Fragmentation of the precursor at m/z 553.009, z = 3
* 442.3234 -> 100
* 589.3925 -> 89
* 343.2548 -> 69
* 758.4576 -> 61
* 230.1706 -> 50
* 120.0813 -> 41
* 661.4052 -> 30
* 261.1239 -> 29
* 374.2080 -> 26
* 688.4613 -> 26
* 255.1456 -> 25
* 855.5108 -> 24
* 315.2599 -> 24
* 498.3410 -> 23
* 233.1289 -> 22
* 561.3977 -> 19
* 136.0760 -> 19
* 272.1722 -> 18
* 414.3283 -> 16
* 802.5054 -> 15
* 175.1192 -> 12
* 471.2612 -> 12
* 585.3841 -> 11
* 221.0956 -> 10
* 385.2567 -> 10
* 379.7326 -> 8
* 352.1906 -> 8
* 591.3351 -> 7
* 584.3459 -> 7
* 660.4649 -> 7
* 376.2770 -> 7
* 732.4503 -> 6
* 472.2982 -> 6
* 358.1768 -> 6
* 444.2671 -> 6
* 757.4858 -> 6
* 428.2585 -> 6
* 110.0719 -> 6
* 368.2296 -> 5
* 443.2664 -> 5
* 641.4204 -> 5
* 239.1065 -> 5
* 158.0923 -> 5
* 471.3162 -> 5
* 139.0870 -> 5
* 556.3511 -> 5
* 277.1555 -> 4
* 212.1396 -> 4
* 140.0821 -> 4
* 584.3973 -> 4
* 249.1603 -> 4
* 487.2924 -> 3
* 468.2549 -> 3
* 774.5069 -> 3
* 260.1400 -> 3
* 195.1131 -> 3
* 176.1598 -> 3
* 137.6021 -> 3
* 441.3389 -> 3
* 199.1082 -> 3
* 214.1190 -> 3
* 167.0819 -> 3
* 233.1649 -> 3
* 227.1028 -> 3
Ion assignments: 175.1192 -> y1+ +R; 272.1722 -> y2+ +P; 385.2567 -> y3+ +L; 498.3410 -> y4+ +L; 661.4052 -> y5+ +Y; 758.4576 -> y6+ +P; 379.7326 -> y6++; 855.5108 -> y7+ +P; 428.2585 -> y7++; 343.2548 -> b1+ +[+229.1629]-L; 442.3234 -> b2+ +V; 589.3925 -> b3+ +F; 688.4613 -> b4+ +V; 802.5054 -> b5+ +N; 158.0923 -> y1-NH3+; 255.1456 -> y2-NH3+; 368.2296 -> y3-NH3+; 315.2599 -> a1+; 414.3283 -> a2+; 561.3977 -> a3+; 660.4649 -> a4+; 774.5069 -> a5+; 195.1131 -> internal PP; 214.1190 -> internal VN; 233.1289 -> internal PY-CO; 249.1603 -> internal YL-CO; 261.1239 -> internal PY; 277.1555 -> internal YL; 358.1768 -> internal PPY; 374.2080 -> internal PYL; 471.2612 -> internal PPYL; 487.2924 -> internal PYLL; 584.3459 -> internal PPYLL; 120.0813 -> imm(F); 136.0760 -> imm(Y); 230.1706 -> tag ion
Proposed peptide: [+229.1629]-LVFVNPPYLLPR (99%)
Mods: a TMT 6/10/11-plex tag on the N-terminus
Elemental formula: C79[13C]4H130N17[15N]O17
Calculated mass: 1655.9966 Da
Share of listed intensity explained: 85%
Bond coverage: 11 of 11
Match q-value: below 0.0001
From protein: Cullin-associated NEDD8-dissociated protein 2 (Cand2, Q6ZQ73)
Protein's organism: Mus musculus
Residues the ladder does not order: none

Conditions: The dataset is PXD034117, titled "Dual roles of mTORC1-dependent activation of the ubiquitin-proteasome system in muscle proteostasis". The sample under study is from Mus musculus. Digestion enzyme: trypsin. Mass spectrometer: Q Exactive HF.